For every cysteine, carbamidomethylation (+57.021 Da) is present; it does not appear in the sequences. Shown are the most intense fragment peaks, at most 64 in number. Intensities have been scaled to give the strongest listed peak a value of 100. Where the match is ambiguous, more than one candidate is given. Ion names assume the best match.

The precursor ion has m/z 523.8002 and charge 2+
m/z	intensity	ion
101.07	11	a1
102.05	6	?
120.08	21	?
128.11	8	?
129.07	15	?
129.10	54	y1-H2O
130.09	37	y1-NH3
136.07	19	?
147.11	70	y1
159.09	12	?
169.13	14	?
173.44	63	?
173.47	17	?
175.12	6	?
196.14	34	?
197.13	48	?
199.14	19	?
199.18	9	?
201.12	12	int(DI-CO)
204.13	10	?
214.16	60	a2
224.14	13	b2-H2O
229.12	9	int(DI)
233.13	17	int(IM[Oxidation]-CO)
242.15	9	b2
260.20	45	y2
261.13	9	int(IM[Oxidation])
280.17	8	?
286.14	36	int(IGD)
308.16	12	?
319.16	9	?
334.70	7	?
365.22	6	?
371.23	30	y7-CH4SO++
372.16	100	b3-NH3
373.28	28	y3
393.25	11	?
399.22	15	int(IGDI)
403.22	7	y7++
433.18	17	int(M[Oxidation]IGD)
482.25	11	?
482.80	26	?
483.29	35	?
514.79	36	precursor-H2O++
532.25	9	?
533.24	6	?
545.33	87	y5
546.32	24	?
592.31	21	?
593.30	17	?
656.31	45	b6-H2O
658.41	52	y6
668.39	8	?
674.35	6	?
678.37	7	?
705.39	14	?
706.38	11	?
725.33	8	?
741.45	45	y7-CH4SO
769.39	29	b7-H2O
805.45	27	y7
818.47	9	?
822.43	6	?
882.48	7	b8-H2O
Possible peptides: {"QIM[Oxidation]IGDILK": "secure"}
PTMs: oxidation on M3 | Bonds covered: 6 of 8 | Protein match: Lysine--tRNA ligase (lysS, Q8RG52) | Residues: 39-47

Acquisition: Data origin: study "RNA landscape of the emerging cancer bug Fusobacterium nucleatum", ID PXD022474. Species of origin: Fusobacterium nucleatum subsp. nucleatum ATCC 23726. Recorded for this sample: strain: ATCC 23726. The proteins had been digested by trypsin. Acquisition details: instrument Orbitrap Fusion, fragmentation HCD.